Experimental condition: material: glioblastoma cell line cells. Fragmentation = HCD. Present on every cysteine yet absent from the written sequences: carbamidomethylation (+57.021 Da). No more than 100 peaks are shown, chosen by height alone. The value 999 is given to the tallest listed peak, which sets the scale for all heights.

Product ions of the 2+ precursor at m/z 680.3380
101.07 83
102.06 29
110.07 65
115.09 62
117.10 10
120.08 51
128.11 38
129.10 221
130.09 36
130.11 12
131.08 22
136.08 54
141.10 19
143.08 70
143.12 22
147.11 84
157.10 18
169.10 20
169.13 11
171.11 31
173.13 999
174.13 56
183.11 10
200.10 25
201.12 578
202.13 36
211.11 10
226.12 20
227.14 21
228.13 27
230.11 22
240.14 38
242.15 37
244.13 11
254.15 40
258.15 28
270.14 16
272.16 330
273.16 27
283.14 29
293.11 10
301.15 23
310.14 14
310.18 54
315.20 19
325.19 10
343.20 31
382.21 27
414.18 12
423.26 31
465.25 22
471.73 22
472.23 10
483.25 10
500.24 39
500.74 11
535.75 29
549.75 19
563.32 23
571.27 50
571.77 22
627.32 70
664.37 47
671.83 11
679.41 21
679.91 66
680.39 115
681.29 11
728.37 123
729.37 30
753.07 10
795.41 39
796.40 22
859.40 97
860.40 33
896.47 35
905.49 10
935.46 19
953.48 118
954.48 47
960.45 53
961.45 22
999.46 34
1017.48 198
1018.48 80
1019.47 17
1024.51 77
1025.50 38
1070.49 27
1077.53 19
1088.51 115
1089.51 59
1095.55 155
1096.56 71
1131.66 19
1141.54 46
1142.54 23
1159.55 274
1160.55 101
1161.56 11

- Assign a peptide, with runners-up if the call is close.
  TVAAGTMTGM[Oxidation]LYK [secure]

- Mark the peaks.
  115.09 internal AA-CO, 129.10 y1-H2O+, 130.09 y1-NH3+, 130.11 y1-H2O+ isotope, 136.08 Y immonium, 143.08 internal AA, 143.12 internal VA-CO, 147.11 y1+, 171.11 internal VA, 173.13 a2+, 174.13 a2+ isotope, 183.11 b2-H2O+, 200.10 internal AAG, 201.12 b2+, 202.13 b2+ isotope, 230.11 internal AGT, 242.15 internal VAA, 254.15 b3-H2O+, 272.16 b3+, 273.16 b3+ isotope, 301.15 internal AAGT, 310.18 y2+, 315.20 a4+, 325.19 b4-H2O+, 343.20 b4+, 382.21 b5-H2O+, 423.26 y3+, 471.73 y8-H2O++, 472.23 y8-H2O++ isotope, 483.25 b6-H2O+, 500.24 y9-H2O++, 500.74 y9-H2O++ isotope, 535.75 y10-H2O++, 563.32 y5-CH4SO+, 571.27 y11-H2O++, 571.77 y11-H2O++ isotope, 627.32 y5+, 664.37 y6-CH4SO+, 671.83 prec-NH3++, 728.37 y6+, 729.37 y6+ isotope, 795.41 y7-CH4SO+, 859.40 y7+, 860.40 y7+ isotope, 953.48 y9-CH4SO+, 954.48 y9-CH4SO+ isotope, 960.45 y8+, 961.45 y8+ isotope, 999.46 y9-H2O+, 1017.48 y9+, 1018.48 y9+ isotope, 1024.51 y10-CH4SO+, 1088.51 y10+, 1089.51 y10+ isotope, 1095.55 y11-CH4SO+, 1096.56 y11-CH4SO+ isotope, 1141.54 y11-H2O+, 1142.54 y11-H2O+ isotope, 1159.55 y11+, 1160.55 y11+ isotope, 1161.56 y11+ 2nd isotope

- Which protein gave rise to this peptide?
  Mitochondrial import inner membrane translocase subunit Tim23B (TIMM23B, Q5SRD1), residues 157 to 169 (not unique: other genes encoding it, 1).